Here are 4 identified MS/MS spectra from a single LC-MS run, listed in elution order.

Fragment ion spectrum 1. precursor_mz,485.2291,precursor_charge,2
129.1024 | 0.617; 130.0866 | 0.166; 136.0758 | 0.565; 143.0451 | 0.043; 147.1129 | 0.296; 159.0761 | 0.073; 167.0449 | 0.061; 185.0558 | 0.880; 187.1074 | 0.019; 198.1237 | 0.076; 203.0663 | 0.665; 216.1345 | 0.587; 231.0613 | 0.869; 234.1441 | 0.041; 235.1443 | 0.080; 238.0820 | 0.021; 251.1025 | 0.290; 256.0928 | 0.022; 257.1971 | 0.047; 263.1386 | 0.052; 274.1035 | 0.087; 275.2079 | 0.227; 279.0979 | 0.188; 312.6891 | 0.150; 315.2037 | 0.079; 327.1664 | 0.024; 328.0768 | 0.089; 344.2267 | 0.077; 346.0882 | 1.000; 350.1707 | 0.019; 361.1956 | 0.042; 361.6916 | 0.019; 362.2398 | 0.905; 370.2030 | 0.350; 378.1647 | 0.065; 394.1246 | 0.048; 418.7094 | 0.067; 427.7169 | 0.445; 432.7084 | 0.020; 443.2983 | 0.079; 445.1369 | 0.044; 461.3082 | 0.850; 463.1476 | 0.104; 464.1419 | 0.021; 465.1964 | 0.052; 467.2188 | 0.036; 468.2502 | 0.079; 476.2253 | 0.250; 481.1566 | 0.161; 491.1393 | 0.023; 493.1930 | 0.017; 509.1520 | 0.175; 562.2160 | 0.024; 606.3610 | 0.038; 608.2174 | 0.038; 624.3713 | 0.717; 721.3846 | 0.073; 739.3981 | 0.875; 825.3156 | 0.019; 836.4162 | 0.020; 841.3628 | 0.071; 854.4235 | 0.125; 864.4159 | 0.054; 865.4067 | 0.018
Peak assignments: 346.0882 (b3+) | 362.2398 (y3+) | 739.3981 (y6+) | 231.0613 (b2+) | 461.3082 (y4+) | 624.3713 (y5+) | 203.0663 (a2+) | 129.1024 (y1-H2O+) | 216.1345 (internal SK) | 136.0758 (Y immonium) | 427.7169 (y7++) | 370.2030 (y6++) | 147.1129 (y1+) | 251.1025 (internal DY-CO) | 476.2253 (prec-H2O++) | 275.2079 (y2+) | 279.0979 (internal DY) | 509.1520 (b4+) | 130.0866 (y1-NH3+) | 481.1566 (a4+) | 312.6891 (y5++) | 854.4235 (y7+) | 328.0768 (b3-H2O+) | 235.1443 (internal YV-CO) | 315.2037 (internal VSK) | 443.2983 (y4-H2O+) | 344.2267 (y3-H2O+) | 198.1237 (internal SK-H2O) | 721.3846 (y6-H2O+) | 418.7094 (y7-H2O++) | 378.1647 (internal DYV) | 263.1386 (internal YV) | 465.1964 (internal DYVS) | 394.1246 (internal DDY) | 257.1971 (y2-H2O+) | 361.1956 (y6-H2O++) | 606.3610 (y5-H2O+) | 608.2174 (b5+) | 491.1393 (b4-H2O+) | 836.4162 (y7-H2O+) | 187.1074 (internal VS) | 361.6916 (y6-NH3++) | 350.1707 (internal YVS) | 493.1930 (internal DDYV)
Proposed sequence: DDDYVSKK, high
Monoisotopic mass: 968.4451 Da; Backbone bonds with an ion: 7 of 7; Source protein: Cyclin-H (CCNH, P51946); Location: 299-306

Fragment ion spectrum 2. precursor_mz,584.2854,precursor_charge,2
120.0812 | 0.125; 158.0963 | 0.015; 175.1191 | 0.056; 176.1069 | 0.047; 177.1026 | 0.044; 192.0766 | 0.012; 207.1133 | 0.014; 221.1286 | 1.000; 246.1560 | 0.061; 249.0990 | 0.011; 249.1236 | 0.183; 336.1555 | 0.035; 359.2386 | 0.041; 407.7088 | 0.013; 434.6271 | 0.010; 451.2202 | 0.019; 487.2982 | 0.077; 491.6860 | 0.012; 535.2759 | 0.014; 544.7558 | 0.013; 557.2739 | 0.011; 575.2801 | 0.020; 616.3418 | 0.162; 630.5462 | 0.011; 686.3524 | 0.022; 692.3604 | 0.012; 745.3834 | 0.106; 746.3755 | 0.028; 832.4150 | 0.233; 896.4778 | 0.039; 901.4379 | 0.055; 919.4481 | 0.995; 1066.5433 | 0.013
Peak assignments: 221.1286 (a2+) | 919.4481 (y8+) | 832.4150 (y7+) | 249.1236 (b2+) | 616.3418 (y5+) | 120.0812 (F immonium) | 745.3834 (y6+) | 487.2982 (y4+) | 246.1560 (y2+) | 175.1191 (y1+) | 901.4379 (y8-H2O+) | 359.2386 (y3+) | 336.1555 (b3+) | 575.2801 (prec-H2O++) | 451.2202 (y8-H2O++) | 407.7088 (y7-H2O++)
Proposed sequence: TFSSEEQLAR, high
Monoisotopic mass: 1166.5568 Da; Backbone bonds with an ion: 8 of 9; Source protein: Cyclin-H (CCNH, P51946); Location: 12-21

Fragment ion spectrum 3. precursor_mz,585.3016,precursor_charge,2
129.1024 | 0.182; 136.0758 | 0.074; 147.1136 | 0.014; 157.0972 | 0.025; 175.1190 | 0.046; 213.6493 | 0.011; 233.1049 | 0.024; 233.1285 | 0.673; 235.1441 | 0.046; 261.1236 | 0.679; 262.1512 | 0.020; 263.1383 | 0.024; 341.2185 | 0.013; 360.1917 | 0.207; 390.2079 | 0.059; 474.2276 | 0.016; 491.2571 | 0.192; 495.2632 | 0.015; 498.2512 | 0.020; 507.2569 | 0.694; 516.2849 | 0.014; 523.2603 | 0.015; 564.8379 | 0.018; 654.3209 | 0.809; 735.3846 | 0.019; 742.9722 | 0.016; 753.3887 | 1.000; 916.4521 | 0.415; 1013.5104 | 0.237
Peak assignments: 753.3887 (y6+) | 654.3209 (y5+) | 507.2569 (y8++) | 261.1236 (internal PY) | 233.1285 (internal PY-CO) | 916.4521 (y7+) | 1013.5104 (y8+) | 360.1917 (internal VPY) | 491.2571 (y4+) | 129.1024 (a2+) | 136.0758 (Y immonium) | 390.2079 (y3+) | 235.1441 (internal YV-CO) | 175.1190 (y1+) | 157.0972 (b2+) | 263.1383 (internal YV) | 262.1512 (y2+) | 498.2512 (y8-H2O++) | 735.3846 (y6-H2O+) | 474.2276 (y4-NH3+) | 516.2849 (b5+)
Proposed sequence: GVPYVYTQSR, high
Monoisotopic mass: 1168.5877 Da; Backbone bonds with an ion: 8 of 9; Source protein: General transcription and DNA repair factor IIH helicase subunit XPD (ERCC2, P18074); Location: 622-631

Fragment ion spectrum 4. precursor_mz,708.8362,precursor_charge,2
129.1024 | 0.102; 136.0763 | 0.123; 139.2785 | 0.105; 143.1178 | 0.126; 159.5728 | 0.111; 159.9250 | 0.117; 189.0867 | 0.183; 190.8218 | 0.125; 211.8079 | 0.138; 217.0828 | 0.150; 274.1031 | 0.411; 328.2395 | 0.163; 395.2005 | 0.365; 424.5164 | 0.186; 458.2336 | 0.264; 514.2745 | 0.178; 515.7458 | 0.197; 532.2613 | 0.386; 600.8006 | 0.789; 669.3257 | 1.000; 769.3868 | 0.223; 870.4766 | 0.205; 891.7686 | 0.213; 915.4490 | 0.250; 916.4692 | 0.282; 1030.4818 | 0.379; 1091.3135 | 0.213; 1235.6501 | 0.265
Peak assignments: 669.3257 (y5+) | 600.8006 (y10++) | 274.1031 (b3+) | 532.2613 (y4+) | 1030.4818 (y8+) | 395.2005 (y3+) | 458.2336 (y7++) | 915.4490 (y7+) | 515.7458 (y8++) | 189.0867 (a2+) | 217.0828 (b2+) | 136.0763 (Y immonium)
Proposed sequence: SEGIDFVHHYGR, high
Monoisotopic mass: 1415.6582 Da; Backbone bonds with an ion: 7 of 11; Source protein: General transcription and DNA repair factor IIH helicase subunit XPD (ERCC2, P18074); Location: 605-616

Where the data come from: Taxon: Homo sapiens. The technique used to fragment the peptides was HCD.